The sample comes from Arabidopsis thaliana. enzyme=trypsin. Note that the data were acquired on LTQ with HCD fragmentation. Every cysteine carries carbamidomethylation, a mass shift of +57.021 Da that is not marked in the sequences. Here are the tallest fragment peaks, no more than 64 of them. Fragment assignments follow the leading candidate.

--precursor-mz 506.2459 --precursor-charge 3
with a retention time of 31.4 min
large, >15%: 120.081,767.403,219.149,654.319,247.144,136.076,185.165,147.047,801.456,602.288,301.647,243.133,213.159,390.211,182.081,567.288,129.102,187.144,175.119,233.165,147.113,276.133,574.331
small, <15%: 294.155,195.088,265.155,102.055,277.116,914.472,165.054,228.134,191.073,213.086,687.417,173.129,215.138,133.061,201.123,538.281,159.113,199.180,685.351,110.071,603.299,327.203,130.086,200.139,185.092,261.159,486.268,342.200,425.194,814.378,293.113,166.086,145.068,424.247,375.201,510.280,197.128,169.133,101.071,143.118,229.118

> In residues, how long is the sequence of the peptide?
Length: 14 residues.

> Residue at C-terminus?
R (arginine).

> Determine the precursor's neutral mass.
Neutral mass = 3 × (m/z − 1.00728) = 1515.716 Da.

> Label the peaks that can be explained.
102.055 (immonium E), 110.071 (immonium H), 120.081 (immonium F), 175.119 (y1), 195.088 (b2), 294.155 (b3), 301.647 (y6(2+)), 390.211 (y4), 425.194 (b4), 538.281 (b5), 602.288 (y6), 685.351 (b6), 814.378 (b7)

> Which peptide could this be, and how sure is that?
GHVMLFETPDASGR (prob. 0.99)

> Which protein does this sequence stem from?
NAD-dependent epimerase/dehydratase domain-containing protein (At2g02400, A0A654ERB4), residues 231 to 244.

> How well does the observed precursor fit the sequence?
The theoretical value, m/z 506.2453, yields a relative error of +1.2 ppm.